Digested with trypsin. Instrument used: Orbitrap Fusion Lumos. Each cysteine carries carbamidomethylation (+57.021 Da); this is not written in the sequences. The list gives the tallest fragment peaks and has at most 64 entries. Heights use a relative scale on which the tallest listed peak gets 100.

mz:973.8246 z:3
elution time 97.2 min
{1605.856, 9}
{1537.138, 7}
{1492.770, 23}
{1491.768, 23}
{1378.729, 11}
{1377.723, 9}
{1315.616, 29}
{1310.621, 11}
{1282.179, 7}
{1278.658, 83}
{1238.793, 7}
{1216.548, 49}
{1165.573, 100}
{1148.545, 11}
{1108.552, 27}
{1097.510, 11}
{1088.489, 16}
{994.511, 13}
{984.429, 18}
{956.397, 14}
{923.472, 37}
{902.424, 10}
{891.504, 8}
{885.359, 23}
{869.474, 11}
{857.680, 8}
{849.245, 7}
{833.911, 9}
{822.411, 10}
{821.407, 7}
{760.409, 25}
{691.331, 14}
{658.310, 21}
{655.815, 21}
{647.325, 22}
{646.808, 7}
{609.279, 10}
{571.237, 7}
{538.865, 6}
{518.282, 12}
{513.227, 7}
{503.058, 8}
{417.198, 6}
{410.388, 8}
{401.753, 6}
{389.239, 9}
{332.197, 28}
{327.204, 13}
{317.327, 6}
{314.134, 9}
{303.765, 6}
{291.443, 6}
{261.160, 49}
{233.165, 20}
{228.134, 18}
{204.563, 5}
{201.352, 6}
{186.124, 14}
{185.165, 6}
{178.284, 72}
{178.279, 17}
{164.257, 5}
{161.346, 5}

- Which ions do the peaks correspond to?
  y3: 389.239
y4: 518.282
y5: 647.325
y6: 760.409
y7: 923.472
y8: 994.511
y9: 1108.552
y10: 1165.573
y11: 1278.658
y12: 1377.723
y13: 1491.768
b2: 261.160
b3: 332.197
b8: 902.424
b10: 1088.489
b11: 1216.548
b12: 1315.616
y10-NH3: 1148.545
a2: 233.165
internal-QV: 228.134
internal-PTD: 314.134
internal-VIN: 327.204
internal-PTDQE: 571.237
y12 M+1: 1378.729
y13 M+1: 1492.770

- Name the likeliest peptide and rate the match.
  IFAPTDQEGEQVINVIGNAYIEEEIK
Probability: 99%

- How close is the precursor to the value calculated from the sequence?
  -1.0 ppm, based on a calculated m/z of 973.8256.

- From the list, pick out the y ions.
  y3, y4, y5, y6, y7, y8, y9, y10, y11, y12 and y13.